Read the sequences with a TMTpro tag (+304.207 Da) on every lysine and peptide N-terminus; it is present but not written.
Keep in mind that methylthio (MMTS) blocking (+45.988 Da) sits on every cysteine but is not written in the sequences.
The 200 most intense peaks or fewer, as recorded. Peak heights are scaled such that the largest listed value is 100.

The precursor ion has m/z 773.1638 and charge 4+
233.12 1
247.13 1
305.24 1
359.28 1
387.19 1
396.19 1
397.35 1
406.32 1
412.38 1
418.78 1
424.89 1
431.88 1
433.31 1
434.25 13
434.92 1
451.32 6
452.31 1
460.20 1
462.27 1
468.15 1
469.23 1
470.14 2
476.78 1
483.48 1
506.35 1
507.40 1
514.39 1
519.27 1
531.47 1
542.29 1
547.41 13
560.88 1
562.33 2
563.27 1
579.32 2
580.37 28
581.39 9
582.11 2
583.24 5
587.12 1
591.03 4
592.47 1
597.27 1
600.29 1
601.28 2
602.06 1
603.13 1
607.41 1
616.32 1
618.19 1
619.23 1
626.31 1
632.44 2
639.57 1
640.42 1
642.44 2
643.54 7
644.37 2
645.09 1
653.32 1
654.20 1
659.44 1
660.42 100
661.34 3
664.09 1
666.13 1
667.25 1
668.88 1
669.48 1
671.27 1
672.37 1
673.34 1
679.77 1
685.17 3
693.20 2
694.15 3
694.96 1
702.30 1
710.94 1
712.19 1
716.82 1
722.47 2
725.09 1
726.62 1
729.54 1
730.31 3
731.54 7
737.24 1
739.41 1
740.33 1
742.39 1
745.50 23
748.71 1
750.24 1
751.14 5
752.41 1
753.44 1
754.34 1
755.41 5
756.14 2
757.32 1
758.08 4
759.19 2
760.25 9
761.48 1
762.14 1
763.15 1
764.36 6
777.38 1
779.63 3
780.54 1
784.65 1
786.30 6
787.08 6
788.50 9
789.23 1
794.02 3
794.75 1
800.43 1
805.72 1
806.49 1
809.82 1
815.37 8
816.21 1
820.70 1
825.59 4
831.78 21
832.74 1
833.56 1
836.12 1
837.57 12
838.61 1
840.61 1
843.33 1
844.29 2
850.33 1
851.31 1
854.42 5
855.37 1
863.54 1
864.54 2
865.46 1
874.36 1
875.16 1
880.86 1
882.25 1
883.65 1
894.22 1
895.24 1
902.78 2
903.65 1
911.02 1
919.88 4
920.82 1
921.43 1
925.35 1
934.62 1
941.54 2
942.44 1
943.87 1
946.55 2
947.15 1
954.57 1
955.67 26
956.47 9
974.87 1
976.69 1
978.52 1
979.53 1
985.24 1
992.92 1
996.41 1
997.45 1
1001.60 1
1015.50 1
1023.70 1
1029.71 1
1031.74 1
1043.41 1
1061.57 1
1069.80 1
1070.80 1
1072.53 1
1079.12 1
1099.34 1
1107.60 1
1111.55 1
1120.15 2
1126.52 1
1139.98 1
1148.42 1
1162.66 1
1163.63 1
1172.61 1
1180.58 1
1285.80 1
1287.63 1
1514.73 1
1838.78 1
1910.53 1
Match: YLSSVSSQETQGGPLAPMTGTIEK
Probability correct: 0.99
Modified residues: only the fixed ones
Calculated monoisotopic mass: 3088.6248 Da
Precursor mass error: +0.4 ppm
Explained intensity: 28%
Protein match: Methylcrotonoyl-CoA carboxylase subunit alpha, mitochondrial (MCCC1, Q96RQ3)
Observed mass: 3088.626 Da
Peak annotations: 451.32 y1; 580.37 y2; 591.03 y8^2; 731.54 y11^2; 760.25 y12^2; 788.50 y13^2; 755.41 b4; 941.54 b6; 758.08 b11^2; 786.30 b12^2; 815.37 b13^2; 919.88 b15^2; 955.67 b16^2; 434.25 y1-NH3; 751.14 y12-H2O^2; 779.63 y13-H2O^2; 452.31 y1 M+1; 942.44 b6 M+1

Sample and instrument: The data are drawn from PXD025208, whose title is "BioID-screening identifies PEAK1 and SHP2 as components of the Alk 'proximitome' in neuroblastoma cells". The sample derives from Homo sapiens. Sample details: strain: neuroblastoma cell line expressing inducible ALK-BirA*; material: cells; extract: streptavidin pull-down of biotinylated proteins. The peptides result from digestion with trypsin. Spectra from Orbitrap Fusion Lumos, fragmentation method CID. Fragments were measured at unit resolution, so match them within 0.5 m/z.